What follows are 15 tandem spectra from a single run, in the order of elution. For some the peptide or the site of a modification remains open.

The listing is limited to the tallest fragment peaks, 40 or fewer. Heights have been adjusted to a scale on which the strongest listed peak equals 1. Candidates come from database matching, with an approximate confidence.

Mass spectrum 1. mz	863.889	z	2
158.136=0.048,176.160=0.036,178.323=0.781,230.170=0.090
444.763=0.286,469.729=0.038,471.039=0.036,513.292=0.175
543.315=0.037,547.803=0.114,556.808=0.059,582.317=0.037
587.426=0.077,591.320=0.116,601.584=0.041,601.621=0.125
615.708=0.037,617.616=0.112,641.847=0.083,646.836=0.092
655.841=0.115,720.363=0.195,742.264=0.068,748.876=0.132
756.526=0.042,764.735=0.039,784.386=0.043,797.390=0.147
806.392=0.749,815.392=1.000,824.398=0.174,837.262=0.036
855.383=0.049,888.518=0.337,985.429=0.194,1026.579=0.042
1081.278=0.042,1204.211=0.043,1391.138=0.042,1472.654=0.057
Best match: none found

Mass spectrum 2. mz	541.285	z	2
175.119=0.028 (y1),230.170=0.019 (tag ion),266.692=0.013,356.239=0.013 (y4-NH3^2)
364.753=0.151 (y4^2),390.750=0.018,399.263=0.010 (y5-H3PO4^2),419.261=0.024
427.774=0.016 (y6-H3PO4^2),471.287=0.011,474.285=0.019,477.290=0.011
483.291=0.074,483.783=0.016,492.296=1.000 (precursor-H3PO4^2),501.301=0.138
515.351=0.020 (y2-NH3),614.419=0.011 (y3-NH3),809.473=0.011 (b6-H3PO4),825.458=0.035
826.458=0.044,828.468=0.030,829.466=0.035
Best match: (ac)-SGS(ph)PVK(tmt)R 85%

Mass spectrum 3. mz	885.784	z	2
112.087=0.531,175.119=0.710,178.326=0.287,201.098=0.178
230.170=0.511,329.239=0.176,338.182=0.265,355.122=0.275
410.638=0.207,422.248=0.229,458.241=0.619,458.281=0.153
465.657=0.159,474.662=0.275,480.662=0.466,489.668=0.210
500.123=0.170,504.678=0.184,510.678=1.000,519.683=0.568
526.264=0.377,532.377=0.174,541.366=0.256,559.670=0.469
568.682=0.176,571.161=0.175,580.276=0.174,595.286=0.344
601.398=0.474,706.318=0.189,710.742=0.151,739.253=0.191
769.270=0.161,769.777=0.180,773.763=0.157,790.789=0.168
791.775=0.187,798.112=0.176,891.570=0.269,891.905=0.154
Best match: no reliable match

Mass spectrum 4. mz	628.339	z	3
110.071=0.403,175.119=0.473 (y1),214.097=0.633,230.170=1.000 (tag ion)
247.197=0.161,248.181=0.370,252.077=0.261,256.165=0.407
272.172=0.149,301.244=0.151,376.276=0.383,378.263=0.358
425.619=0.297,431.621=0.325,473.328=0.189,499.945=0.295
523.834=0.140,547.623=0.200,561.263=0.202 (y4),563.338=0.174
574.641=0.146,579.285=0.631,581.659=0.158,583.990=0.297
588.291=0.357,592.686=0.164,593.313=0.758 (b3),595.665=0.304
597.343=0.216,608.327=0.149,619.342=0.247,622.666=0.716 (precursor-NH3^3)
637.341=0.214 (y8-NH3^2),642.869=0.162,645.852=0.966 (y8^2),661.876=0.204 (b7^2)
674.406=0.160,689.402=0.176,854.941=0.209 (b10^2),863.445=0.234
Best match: (tmt)-FTDTRK(tmt)DEQER 40%

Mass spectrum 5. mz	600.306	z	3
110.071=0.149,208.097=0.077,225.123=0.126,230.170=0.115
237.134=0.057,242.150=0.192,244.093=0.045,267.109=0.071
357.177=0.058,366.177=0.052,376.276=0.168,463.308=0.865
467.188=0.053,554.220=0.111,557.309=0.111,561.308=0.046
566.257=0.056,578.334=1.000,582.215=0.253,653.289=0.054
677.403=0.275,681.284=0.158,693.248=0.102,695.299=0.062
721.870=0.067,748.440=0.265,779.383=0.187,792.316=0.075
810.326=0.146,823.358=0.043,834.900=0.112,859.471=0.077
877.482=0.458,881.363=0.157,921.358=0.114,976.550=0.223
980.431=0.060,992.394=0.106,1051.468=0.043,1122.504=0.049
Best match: unidentified

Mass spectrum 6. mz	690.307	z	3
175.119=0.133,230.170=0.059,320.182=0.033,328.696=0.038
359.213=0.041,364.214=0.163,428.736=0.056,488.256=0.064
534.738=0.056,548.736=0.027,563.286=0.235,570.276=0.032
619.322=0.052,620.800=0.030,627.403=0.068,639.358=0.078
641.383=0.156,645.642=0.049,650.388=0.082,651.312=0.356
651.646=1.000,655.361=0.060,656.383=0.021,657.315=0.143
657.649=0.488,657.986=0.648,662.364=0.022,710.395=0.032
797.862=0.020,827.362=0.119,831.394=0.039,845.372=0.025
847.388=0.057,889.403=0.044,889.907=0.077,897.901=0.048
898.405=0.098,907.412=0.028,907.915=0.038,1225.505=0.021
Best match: not identified

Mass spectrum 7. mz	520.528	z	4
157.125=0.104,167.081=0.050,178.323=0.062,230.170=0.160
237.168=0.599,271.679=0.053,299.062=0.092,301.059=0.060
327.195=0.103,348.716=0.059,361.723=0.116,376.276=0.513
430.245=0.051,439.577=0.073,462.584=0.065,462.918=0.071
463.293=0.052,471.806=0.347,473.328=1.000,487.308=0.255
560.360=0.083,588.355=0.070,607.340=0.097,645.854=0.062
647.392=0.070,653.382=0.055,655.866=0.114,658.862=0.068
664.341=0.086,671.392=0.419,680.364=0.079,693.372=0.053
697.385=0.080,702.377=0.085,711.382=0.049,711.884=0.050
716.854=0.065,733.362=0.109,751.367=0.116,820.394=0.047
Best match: unidentified

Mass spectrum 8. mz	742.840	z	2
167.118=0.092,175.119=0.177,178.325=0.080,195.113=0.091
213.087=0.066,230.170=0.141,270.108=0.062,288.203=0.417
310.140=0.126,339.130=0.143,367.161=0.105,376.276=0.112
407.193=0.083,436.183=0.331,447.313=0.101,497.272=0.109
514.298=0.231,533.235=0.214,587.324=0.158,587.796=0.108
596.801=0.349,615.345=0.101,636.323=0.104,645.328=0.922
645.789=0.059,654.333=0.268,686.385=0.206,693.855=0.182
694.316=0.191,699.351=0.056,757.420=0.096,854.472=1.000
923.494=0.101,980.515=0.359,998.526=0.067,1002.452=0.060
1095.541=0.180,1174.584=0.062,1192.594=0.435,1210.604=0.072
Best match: no confident match

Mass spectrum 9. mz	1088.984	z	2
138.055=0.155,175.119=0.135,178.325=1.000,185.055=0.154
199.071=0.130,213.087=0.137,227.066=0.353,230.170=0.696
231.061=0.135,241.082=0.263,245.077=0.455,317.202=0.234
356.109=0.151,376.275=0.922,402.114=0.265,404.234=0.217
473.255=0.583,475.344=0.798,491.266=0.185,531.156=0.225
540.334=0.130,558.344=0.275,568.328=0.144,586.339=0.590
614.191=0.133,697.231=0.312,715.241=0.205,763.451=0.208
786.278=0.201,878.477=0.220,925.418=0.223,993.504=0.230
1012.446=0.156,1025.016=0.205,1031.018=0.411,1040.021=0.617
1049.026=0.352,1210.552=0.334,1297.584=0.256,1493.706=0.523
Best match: no reliable match

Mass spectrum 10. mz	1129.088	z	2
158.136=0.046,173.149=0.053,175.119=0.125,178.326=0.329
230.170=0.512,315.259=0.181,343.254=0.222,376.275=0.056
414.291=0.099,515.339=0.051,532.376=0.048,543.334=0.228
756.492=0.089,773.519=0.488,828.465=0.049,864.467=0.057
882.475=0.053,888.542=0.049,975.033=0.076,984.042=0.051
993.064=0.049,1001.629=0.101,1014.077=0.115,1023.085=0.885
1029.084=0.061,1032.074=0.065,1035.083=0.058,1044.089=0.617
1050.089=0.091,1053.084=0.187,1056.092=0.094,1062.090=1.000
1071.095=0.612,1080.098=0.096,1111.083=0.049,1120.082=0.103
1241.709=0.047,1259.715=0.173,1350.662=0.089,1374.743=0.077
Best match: no confident match

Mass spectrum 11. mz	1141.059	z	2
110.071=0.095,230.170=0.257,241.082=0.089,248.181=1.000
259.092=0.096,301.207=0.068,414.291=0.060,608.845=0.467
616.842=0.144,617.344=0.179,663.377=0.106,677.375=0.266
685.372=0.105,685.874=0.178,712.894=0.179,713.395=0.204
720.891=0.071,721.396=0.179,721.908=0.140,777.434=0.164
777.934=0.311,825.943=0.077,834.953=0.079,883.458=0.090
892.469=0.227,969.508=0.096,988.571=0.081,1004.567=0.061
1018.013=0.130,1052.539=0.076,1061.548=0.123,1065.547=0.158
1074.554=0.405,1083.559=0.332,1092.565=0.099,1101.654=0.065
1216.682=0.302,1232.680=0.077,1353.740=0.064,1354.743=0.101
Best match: unknown

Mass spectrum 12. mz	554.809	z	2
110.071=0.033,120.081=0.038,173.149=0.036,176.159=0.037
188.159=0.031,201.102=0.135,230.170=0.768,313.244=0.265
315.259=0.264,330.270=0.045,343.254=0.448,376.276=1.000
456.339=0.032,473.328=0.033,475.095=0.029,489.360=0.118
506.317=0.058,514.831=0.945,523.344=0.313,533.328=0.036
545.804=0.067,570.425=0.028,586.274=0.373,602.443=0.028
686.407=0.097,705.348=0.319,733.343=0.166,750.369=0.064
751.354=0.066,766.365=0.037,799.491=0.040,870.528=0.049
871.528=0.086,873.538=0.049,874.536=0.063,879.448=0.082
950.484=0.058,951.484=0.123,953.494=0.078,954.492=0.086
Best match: unassigned

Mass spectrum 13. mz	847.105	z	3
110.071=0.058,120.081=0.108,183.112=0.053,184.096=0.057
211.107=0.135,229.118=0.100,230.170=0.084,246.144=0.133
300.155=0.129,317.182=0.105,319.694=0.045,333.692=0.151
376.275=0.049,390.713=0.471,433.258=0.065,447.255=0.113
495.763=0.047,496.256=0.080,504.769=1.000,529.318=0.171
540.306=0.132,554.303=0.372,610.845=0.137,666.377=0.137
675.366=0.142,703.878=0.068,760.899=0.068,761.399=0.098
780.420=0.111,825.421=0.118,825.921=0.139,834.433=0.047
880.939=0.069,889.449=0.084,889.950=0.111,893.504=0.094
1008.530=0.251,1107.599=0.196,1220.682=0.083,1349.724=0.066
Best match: not identified

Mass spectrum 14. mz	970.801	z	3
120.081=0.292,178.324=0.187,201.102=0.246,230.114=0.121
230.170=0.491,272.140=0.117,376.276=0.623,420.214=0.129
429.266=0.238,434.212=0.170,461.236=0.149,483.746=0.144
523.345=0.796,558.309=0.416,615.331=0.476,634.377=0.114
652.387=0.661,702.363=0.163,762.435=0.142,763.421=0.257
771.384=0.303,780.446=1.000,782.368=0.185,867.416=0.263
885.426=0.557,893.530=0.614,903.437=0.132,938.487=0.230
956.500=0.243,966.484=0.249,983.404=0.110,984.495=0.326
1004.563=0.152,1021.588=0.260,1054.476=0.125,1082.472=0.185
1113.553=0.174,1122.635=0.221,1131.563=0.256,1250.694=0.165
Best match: unidentified

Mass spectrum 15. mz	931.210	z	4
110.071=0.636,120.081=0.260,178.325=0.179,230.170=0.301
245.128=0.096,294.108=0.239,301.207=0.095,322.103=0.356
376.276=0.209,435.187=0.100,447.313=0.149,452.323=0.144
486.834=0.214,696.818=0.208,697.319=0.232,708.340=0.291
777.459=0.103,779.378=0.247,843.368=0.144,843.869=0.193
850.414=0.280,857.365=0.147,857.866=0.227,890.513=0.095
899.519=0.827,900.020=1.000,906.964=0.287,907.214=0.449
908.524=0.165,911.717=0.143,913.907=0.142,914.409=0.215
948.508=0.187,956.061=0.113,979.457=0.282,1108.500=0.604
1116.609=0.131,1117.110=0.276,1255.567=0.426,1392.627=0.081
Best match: no peptide assigned

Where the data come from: Organism: Mus musculus. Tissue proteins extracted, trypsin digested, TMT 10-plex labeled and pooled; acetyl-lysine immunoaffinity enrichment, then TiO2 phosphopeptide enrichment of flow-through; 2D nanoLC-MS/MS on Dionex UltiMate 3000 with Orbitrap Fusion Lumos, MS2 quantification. Sample details: strain: C57BL/6J; material: quadriceps muscle; extract: TiO2 phosphopeptide enrichment (acetyl-lysine flow-through); sex: male; mixed groups: young, aged, aged + Corylin, pooled reference. Enzymatic digestion was performed using trypsin. Acquired on Orbitrap Fusion Lumos.